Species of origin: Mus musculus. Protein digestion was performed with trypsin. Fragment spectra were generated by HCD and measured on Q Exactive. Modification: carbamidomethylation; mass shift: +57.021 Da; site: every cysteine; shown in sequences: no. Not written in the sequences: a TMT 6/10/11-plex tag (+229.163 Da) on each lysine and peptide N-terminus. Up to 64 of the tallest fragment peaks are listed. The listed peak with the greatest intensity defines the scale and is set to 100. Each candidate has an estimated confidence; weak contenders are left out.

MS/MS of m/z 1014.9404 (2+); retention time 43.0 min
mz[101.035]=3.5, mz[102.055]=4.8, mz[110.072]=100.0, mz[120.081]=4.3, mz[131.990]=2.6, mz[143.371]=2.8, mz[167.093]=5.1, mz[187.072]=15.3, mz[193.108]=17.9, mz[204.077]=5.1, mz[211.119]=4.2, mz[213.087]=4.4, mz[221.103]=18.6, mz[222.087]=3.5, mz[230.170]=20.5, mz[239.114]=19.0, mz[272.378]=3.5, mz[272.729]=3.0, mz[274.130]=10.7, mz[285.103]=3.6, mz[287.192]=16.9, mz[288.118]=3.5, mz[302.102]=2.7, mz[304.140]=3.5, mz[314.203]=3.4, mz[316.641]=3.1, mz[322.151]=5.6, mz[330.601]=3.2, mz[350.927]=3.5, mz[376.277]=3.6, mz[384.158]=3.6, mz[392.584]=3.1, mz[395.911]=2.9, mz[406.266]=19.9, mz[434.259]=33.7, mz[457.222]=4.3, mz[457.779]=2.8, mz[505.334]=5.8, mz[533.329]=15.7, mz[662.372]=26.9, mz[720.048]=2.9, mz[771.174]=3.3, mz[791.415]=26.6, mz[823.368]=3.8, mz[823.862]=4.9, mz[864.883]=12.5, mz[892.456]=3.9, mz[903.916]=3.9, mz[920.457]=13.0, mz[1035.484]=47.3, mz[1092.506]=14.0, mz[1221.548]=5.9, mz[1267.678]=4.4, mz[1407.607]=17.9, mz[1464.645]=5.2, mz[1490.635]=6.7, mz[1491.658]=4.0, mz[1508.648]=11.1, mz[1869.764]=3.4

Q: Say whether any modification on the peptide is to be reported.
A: Yes, modified as follows: oxidation on M14.

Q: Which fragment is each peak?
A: 384.158: y3 +M(+15.99)AF; 287.192: b1 +G; 434.259: b2 +F; 533.329: b3 +V; 662.372: b4 +E; 791.415: b5 +E; 920.457: b6 +E; 1035.484: b7 +D; 1092.506: b8 +G; 1221.548: b9 +E; 1407.607: b11 +GE; 1508.648: b12 +T; 823.368: b13 2+ +H; 457.222: y4-CH4SO; 406.266: a2; 505.334: a3; 892.456: a6; 187.072: int. GE; 211.119: int. TH-CO; 221.103: int. TH-H2O; 239.114: int. TH; 285.103: int. HM(+15.99); 288.118: int. GET; 102.055: immonium E; 110.072: immonium H; 120.081: immonium F; 230.170: tag ion; 823.862: b13 2+ isotope

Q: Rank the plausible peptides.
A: GFVEEEDGEGETHM(+15.99)AF
Probability: 99%

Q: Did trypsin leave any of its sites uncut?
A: No, none.

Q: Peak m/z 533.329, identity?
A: Ion: b3. m/z: 533.329. Corresponds to the first 3 residues (GFV), charge 1+.